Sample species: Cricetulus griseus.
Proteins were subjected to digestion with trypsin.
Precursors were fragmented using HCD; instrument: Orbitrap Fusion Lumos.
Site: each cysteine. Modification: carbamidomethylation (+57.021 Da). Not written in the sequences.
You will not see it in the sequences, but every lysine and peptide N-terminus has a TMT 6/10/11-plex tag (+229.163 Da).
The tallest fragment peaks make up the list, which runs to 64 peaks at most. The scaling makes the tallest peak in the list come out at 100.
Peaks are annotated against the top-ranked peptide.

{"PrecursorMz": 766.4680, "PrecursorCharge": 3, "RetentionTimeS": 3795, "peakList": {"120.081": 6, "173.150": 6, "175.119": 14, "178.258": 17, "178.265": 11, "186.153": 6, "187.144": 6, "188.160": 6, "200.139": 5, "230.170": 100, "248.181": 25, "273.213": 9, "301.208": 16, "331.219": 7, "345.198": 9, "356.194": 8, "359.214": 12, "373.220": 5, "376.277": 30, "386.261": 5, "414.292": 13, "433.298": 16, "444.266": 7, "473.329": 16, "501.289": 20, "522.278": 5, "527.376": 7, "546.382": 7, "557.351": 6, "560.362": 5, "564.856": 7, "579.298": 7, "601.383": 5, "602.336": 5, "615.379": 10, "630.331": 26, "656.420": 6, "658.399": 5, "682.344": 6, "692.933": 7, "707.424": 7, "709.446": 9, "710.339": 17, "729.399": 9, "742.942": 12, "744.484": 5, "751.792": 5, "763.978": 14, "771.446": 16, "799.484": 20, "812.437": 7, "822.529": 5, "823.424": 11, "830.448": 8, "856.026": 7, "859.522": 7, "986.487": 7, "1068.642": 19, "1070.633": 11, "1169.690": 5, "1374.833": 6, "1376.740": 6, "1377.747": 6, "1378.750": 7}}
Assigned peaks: y1 at 175.119; cleaved tag at 230.170; a1 at 273.213; b1 at 301.208; y3-NH3 at 356.194; y3 at 373.220; b2 at 414.292; b3 at 527.376; b6^2+ at 564.856; internal EDK at 602.336; b7^2+ at 615.379; b4 at 656.420; b9^2+ at 707.424; b10^2+ at 742.942; y12^2+ at 763.978; b5 at 771.446; b11^2+ at 799.484; b12^2+ at 856.026; y10 at 1068.642; y11 at 1169.690
Putative IDs:
1. ALLEDKTPSALILTPTR | 99%
PTMs: only the fixed ones
Formula: C98[13C]8H183N23[15N]2O30
Monoisotopic mass: 2296.3772 Da
Precursor mass error: +2.2 ppm
Intensity explained: 42%
Protein's organism: Cricetulus griseus
Neutral mass: 2296.382 Da
Order not fixed by the main ion series: P8-S9, L13-T14, P15-T16